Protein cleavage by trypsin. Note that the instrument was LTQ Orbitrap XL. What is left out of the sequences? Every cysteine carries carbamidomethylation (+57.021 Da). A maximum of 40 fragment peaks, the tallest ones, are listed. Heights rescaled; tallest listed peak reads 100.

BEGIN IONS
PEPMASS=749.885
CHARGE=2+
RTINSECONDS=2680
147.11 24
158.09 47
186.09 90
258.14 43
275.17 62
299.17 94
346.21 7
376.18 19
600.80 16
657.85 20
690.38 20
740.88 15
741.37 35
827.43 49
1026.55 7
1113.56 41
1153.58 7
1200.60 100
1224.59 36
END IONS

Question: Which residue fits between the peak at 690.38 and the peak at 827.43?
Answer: Gap 137.05: histidine (H), residue mass 137.06.

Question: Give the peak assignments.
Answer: 147.11 is y1, 275.17 is y2, 346.21 is y3, 690.38 is y7, 827.43 is y8, 1026.55 is y10, 1113.56 is y11, 1200.60 is y12, 600.80 is y12^2+, 186.09 is b2, 299.17 is b3, 1224.59 is b13, 258.14 is y2-NH3, 158.09 is a2, 740.88 is precursor-H2O^2+, 741.37 is precursor-NH3^2+

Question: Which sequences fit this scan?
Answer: NALSSAQHSSVAAQK
Assignment confidence: very strong, 99%

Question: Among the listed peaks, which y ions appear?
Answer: y1, y2, y3, y7, y8, y10, y11 and y12.